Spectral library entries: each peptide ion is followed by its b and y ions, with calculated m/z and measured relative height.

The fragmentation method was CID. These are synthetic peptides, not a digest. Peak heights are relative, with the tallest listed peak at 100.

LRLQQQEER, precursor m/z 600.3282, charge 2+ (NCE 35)
175.119 11 y1
270.192 10 b2
304.162 69 y2
320.200 1 b5 2+
345.164 2 y5 2+
383.277 7 b3
384.230 2 b6 2+
409.194 2 y6 2+
433.204 7 y3
448.751 5 b7 2+
465.736 7 y7 2+
511.335 13 b4
513.272 10 b8 2+
543.786 19 y8 2+
561.263 37 y4
639.394 13 b5
689.321 13 y5
767.452 19 b6
817.380 15 y6
896.495 100 b7
930.464 32 y7
1025.537 41 b8

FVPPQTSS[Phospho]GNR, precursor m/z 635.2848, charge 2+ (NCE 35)
247.144 2 b2
463.690 15 y8 2+
512.216 100 y9 2+
513.182 54 y4
926.373 1 y8
1023.426 4 y9

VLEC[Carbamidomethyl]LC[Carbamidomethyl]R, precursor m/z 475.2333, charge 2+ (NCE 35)
175.119 5 y1
213.160 27 b2
335.150 11 y2
342.202 6 b3
369.157 13 y5 2+
425.699 13 y6 2+
448.234 7 y3
502.233 3 b4
608.264 26 y4
615.317 4 b5
737.307 100 y5
775.348 4 b6
850.391 5 y6